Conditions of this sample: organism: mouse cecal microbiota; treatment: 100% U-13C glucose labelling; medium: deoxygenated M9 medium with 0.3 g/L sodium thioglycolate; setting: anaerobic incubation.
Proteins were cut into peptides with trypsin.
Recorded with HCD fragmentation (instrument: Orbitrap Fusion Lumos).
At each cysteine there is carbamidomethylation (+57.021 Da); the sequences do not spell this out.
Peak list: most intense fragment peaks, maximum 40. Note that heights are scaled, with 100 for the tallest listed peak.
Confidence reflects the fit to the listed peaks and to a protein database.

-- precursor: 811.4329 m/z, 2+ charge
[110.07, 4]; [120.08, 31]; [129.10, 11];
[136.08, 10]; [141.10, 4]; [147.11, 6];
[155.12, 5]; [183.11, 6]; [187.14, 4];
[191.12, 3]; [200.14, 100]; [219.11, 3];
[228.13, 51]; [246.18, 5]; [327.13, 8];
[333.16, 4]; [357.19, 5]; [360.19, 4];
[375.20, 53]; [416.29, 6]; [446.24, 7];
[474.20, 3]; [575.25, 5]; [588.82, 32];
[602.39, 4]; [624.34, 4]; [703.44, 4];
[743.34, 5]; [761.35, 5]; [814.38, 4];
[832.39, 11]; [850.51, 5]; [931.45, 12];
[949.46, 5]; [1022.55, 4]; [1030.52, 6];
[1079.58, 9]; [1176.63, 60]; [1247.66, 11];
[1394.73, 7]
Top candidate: NIFAPGGDFTSVAVVK (confidence 99%)
Mods: none
Molecular formula: C75H116N18O22
Theoretical neutral mass: 1620.8512 Da
Precursor error: +0.1 ppm
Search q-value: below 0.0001
Fragment assignments:
Imm-F: 120.08
y1-18: 129.10
y1: 147.11
internal FA-28: 191.12
a2: 200.14
internal FA: 219.11
b2: 228.13
y2: 246.18
internal PGGD: 327.13
b3-18: 357.19
b3: 375.20
y4: 416.29
b4: 446.24
internal PGGDF: 474.20
internal PGGDFT: 575.25
y12^2+: 588.82
y6: 602.39
y13^2+: 624.34
y7: 703.44
y8: 850.51
y10: 1022.55
y11: 1079.58
y12: 1176.63
y13: 1247.66
y14: 1394.73